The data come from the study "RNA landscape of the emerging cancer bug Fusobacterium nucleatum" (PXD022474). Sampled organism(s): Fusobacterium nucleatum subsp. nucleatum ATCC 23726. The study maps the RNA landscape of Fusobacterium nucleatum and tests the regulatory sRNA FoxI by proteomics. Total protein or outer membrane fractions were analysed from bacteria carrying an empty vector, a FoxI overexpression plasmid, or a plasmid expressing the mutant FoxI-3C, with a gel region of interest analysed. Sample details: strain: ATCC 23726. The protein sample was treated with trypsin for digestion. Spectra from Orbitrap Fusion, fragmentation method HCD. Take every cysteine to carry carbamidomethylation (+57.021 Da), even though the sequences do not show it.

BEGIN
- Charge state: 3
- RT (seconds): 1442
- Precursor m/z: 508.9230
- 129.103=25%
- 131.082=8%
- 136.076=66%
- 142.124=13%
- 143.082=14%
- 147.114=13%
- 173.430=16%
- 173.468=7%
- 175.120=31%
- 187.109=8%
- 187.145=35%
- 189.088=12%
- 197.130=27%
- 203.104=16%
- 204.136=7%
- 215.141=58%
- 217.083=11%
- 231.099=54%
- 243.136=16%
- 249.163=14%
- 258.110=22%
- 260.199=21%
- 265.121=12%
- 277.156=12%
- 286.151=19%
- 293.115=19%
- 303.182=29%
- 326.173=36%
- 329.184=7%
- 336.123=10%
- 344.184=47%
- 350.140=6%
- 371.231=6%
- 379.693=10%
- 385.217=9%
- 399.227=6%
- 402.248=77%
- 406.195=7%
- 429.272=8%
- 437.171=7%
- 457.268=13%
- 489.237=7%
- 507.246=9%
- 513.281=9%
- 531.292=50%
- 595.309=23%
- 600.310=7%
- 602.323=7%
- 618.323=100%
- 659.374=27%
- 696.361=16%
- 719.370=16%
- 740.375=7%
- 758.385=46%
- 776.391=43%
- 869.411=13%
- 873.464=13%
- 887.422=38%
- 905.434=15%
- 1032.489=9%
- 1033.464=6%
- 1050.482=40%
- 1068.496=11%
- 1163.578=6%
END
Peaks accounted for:
136.076: immonium Y
175.120: y1
187.145: a2
189.088: internal-TS
197.130: b2-H2O
203.104: internal-TE-CO
215.141: b2
217.083: internal-SE
231.099: internal-TE
243.136: internal-EI
249.163: internal-IY-CO
265.121: internal-YE-CO
277.156: internal-IY
286.151: y2-NH3
293.115: internal-YE
303.182: y2
326.173: b3-H2O
344.184: b3
379.693: y7-H2O^2
385.217: y3-NH3
402.248: y3
429.272: a4
457.268: b4
507.246: internal-TEIY
513.281: y4-H2O
531.292: y4
600.310: y5-H2O
602.323: b5-H2O
618.323: y5
719.370: y6
758.385: y7-H2O
776.391: y7
887.422: y8-H2O
905.434: y8
1050.482: y9-H2O
1068.496: y9
1163.578: y10-H2O
Candidate: ITEIYEGTSEVQR
Conf.: confident, 99%
Mass error: +0.3 ppm | Bonds covered: 11 of 12 | Protein match: Acyl-CoA dehydrogenase, C-terminal domain protein (bcd2, D5RDU9) | Protein positions: 360-372 | Order not shown by the fragments: I1-T2